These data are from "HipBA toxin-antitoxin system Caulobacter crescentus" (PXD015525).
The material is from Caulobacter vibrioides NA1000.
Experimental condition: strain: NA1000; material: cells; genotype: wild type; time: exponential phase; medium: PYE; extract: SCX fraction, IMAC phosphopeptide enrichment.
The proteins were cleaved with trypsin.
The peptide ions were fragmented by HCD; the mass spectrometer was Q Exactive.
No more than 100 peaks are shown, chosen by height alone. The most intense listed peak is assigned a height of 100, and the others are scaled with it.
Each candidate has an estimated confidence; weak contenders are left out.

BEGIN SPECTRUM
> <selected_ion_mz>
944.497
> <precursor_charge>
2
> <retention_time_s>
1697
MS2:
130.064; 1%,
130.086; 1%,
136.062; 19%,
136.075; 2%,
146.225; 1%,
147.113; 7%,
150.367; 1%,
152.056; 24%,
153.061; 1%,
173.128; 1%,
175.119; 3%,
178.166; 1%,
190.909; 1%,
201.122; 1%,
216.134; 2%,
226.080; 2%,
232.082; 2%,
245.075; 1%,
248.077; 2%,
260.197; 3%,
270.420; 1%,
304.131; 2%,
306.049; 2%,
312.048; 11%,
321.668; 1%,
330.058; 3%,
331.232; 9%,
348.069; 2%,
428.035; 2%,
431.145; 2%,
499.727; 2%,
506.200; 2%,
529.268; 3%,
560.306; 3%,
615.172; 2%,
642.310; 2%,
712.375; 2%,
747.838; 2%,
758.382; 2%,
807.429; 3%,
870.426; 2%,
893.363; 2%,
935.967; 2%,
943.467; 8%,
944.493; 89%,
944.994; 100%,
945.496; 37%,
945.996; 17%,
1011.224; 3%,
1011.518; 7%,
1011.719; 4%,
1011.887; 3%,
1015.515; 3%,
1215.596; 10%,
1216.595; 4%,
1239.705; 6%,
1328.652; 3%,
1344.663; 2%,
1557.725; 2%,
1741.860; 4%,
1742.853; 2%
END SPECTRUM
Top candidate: [Formyl]-FVPGRETTVAELNDALK - very weak
Fragment ions:
| m/z | ion |
|---|---|
| 147.113 | y1 |
| 260.197 | y2 |
| 331.232 | y3 |
| 560.306 | y5 |
| 807.429 | y15 2+ |
| 1015.515 | b9 |
| 1215.596 | b11 |
| 1557.725 | b14 |
| 1741.860 | b16 |
| 130.086 | y1-NH3 |
| 935.967 | parent-NH3 2+ |
| 944.493 | parent 2+ |
| 944.994 | parent 2+ iso1 |
| 945.496 | parent 2+ iso2 |
| 945.996 | parent 2+ iso3 |
| 1216.595 | b11 iso1 |
| 1742.853 | b16 iso1 |